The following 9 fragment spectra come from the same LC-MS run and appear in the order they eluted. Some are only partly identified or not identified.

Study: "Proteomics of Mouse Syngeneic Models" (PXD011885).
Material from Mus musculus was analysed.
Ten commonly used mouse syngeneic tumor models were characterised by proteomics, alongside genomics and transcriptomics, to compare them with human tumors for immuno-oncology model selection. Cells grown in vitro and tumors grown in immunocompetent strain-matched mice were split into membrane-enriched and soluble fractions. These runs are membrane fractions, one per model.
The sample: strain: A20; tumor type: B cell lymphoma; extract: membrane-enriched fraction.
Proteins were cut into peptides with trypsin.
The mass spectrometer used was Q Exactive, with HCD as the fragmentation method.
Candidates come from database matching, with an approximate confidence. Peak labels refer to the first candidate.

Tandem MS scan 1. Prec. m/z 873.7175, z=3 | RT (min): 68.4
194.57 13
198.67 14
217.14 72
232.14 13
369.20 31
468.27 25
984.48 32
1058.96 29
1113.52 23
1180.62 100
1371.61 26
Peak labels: a2 = 217.14; y9 = 984.48; y3 = 369.20; y19^2 = 1058.96; y12 = 1371.61; y4 = 468.27; y10 = 1113.52; y2 = 232.14
Rank 1: IMEETSGIEEEEEEENTTAVHGR, 0.90
Modified residues: none
Calculated monoisotopic mass: 2618.1290 Da
Precursor mass error: +0.6 ppm
Neutral mass: 2618.131 Da
Order not fixed by the main ion series: I1-E4, T5-E11, E15-A19, G22-R23

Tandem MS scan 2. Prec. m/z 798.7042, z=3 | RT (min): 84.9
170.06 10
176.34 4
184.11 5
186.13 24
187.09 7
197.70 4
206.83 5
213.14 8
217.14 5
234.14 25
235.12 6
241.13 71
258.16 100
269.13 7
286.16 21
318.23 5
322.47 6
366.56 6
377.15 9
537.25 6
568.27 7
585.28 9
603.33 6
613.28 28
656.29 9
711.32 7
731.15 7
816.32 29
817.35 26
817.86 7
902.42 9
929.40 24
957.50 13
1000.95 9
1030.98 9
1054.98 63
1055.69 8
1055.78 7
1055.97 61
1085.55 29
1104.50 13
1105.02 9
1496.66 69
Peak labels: a2 = 258.16; y14 = 1496.66; y20^2 = 1054.98; y7 = 816.32; y2 = 234.14; y8 = 929.40; b2 = 286.16; y21^2 = 1104.50; int(SSMA) = 377.15; y17^2 = 902.42; y6 = 656.29; int(HP) = 235.12
Rank 1: WVSSMAVHPAGDNIIC[+57.0215]GSYDSK, 0.90
Modified residues: carbamidomethylation on C16
Calculated monoisotopic mass: 2393.0780 Da
Precursor mass error: +5.3 ppm
Neutral mass: 2393.091 Da
Order not fixed by the main ion series: S3-M5, A6-H8, P9-I14, G17-D20, S21-K22

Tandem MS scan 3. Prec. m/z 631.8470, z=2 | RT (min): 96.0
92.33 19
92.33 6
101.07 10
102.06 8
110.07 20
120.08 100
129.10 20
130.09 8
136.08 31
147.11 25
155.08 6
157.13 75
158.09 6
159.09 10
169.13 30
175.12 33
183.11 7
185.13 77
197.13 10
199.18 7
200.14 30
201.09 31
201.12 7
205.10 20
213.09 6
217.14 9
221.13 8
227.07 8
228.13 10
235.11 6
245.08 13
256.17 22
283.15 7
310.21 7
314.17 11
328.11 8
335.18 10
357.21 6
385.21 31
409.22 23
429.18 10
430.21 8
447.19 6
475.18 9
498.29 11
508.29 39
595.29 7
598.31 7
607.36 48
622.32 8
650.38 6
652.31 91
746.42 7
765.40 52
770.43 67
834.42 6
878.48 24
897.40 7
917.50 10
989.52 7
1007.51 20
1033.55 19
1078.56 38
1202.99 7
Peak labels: y6 = 652.31; b2 = 185.13; a2 = 157.13; y7 = 765.40; y10 = 1078.56; b4 = 385.21; immonium Y = 136.08; int(AE) = 201.09; y1 = 147.11; y8 = 878.48; b3 = 256.17; y1-H2O = 129.10; int(LAE) = 314.17; b5 = 498.29; y3 = 335.18; immonium E = 102.06; y1-NH3 = 130.09; y5 = 595.29; y9-H2O = 989.52; a4 = 357.21; int(GP) = 155.08
Rank 1: ALAEILGPYGMK, 0.99
Modified residues: none
Calculated monoisotopic mass: 1261.6740 Da
Precursor mass error: +4.3 ppm
Neutral mass: 1261.679 Da
Order not fixed by the main ion series: A1-L2, P8-Y9, G10-M11

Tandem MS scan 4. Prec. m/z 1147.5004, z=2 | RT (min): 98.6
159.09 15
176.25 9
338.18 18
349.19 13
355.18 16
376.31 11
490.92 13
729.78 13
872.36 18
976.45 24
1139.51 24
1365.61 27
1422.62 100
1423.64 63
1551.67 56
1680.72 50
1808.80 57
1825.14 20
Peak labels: y11 = 1422.62; y14 = 1808.80; y12 = 1551.67; y10 = 1365.61; y7 = 976.45; y8 = 1139.51; b7 = 872.36; b3 = 355.18; immonium W = 159.09
Rank 1: APWMEQEGPEYWEEQTQR, 0.90
Modified residues: none
Calculated monoisotopic mass: 2292.9746 Da
Precursor mass error: +5.1 ppm
Neutral mass: 2292.986 Da
Order not fixed by the main ion series: A1-W3, E5-Q6, P9-E10, W12-R18

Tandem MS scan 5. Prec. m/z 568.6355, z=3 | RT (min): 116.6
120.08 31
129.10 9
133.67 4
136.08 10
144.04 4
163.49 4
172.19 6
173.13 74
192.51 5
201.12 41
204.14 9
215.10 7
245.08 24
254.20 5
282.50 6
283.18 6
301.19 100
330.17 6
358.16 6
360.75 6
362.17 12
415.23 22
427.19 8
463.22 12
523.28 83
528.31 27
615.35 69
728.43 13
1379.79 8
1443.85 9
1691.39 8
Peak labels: y3 = 301.19; a2 = 173.13; y6 = 615.35; b2 = 201.12; immonium F = 120.08; y5 = 528.31; int(DE) = 245.08; y4 = 415.23; y7 = 728.43; b4 = 463.22; int(VFD) = 362.17; y2 = 204.14; y1-H2O = 129.10; int(DV) = 215.10; int(DEL) = 358.16; y3-H2O = 283.18; int(ELS) = 330.17
Rank 1: TVFDVAVDELSLNPGK, 0.99
Modified residues: none
Calculated monoisotopic mass: 1702.8778 Da
Precursor mass error: +4.0 ppm
Neutral mass: 1702.885 Da
Order not fixed by the main ion series: T1-V2, F3-D4, V5-E9, G15-K16

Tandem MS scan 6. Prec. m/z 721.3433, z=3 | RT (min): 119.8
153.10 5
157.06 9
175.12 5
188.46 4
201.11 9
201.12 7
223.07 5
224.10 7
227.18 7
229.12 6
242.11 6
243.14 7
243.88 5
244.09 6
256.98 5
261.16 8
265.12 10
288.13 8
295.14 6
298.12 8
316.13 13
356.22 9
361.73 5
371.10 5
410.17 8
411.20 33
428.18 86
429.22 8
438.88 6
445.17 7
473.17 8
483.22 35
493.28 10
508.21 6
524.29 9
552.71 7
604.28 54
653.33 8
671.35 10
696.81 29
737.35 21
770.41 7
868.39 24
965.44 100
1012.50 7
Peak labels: y8 = 965.44; int(PGSAD) = 428.18; y8^2 = 483.22; b3-H2O = 411.20; y13^2 = 696.81; y7 = 868.39; y6 = 737.35; b2 = 316.13; y4 = 493.28; b5 = 671.35; b4-H2O = 524.29; int(LIE) = 356.22; b2-H2O = 298.12; b5-H2O = 653.33; b3 = 429.22; a2 = 288.13; int(DPME) = 473.17; int(PGS-H2O) = 224.10; int(IE) = 243.14; b6 = 770.41; y2-NH3 = 201.12; int(LI) = 227.18; int(EV) = 229.12; int(DQ) = 244.09; int(PGS) = 242.11
Rank 1: EWLIEVPGSADPMEDQFAK, 0.90
Modified residues: none
Calculated monoisotopic mass: 2161.0038 Da
Precursor mass error: +2.0 ppm
Neutral mass: 2161.008 Da
Order not fixed by the main ion series: E1-W2, I4-E5, P7-D11, E14-D15, Q16-K19

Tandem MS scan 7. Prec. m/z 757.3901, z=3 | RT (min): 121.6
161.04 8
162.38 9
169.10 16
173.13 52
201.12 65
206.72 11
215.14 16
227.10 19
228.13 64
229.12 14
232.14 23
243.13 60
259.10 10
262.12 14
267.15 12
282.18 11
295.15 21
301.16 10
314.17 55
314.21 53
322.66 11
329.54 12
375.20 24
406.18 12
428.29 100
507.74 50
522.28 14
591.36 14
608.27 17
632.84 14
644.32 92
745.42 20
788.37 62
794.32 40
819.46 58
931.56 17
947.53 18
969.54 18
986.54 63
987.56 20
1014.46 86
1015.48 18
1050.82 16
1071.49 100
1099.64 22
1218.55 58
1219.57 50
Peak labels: y10 = 1071.49; y5 = 644.32; y9 = 1014.46; b2 = 201.12; y7 = 788.37; y11 = 1218.55; b3 = 314.21; a2 = 173.13; y9^2 = 507.74; int(AVFG) = 375.20; y2 = 232.14; int(PE) = 227.10; y5^2 = 322.66
Rank 1: TVLLSVGPDAVFGPEGSPWEGR, 0.90
Modified residues: none
Calculated monoisotopic mass: 2269.1379 Da
Precursor mass error: +4.7 ppm
Neutral mass: 2269.148 Da
Order not fixed by the main ion series: T1-V2, L4-V11, P14-E15, G16-S17, P18-E20, G21-R22

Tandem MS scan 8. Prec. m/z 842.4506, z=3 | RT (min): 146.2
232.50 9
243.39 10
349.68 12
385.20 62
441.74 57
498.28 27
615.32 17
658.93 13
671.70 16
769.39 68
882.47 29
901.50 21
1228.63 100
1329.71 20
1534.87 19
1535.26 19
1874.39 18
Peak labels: b7 = 769.39; b8 = 882.47
Rank 1: LAENNINLIFAVTKNHYM[+15.9949]LYK, 0.60; something else, 0.40
Neutral mass: 2524.330 Da

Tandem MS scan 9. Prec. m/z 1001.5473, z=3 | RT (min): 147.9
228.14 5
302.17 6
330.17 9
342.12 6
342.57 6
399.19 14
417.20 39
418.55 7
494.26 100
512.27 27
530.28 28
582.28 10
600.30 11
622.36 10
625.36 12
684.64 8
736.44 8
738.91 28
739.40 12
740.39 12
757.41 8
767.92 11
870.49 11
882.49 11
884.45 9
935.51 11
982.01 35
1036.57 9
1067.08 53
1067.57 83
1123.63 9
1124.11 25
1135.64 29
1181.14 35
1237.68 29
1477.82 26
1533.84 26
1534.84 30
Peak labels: y4 = 494.26; y21^2 M+1 = 1067.57; y21^2 = 1067.08; b4 = 417.20; y19^2 = 982.01; y14 M+1 = 1534.84; y10 = 1135.64; b5 = 530.28; y13^2 = 738.91; b5-H2O = 512.27; y14 = 1533.84; b4-H2O = 399.19; b6-H2O = 625.36; b7-H2O = 739.40; b7-NH3 = 740.39; y8 = 935.51; b8 = 870.49; y5 = 622.36; int(ITD) = 330.17; y9 = 1036.57; b7 = 757.41; b3 = 302.17; int(IN) = 228.14
Rank 1: SITDIINIGIGGSDLGPLMVTEALKPYSK, 0.90
Modified residues: none
Calculated monoisotopic mass: 3001.6046 Da
Precursor mass error: +5.2 ppm
Neutral mass: 3001.620 Da
Order not fixed by the main ion series: S1-T3, I6-N7, G9-I10, G11-L15, P17-M19, E22-L24, P26-K29